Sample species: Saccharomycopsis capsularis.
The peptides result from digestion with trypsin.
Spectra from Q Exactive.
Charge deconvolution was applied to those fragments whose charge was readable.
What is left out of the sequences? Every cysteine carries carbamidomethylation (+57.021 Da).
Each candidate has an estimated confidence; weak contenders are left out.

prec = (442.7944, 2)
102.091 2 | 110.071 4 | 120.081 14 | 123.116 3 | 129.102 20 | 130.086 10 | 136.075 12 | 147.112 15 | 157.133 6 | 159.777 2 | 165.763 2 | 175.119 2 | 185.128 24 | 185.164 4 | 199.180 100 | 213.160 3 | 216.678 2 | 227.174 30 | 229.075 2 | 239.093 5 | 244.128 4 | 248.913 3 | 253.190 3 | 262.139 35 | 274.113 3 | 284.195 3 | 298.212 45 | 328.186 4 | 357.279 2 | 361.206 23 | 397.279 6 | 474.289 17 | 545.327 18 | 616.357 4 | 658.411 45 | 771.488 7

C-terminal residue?
K = lysine.

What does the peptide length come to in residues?
Number of residues: 8.

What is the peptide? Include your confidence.
1. LLLALVN(deam)K [99%]

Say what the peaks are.
129.102 y1-H2O
130.086 y1-NH3
147.112 y1
157.133 int(LA-CO)
185.128 int(LA)
185.164 int(LV-CO)
199.180 a2
213.160 int(LV)
227.174 b2
244.128 y2-H2O
262.139 y2
284.195 int(ALV)
298.212 int(LLA)
328.186 int(LVN(deam))
361.206 y3
397.279 int(LALV)
474.289 y4
545.327 y5
658.411 y6
771.488 y7

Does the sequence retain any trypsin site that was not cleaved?
No missed sites.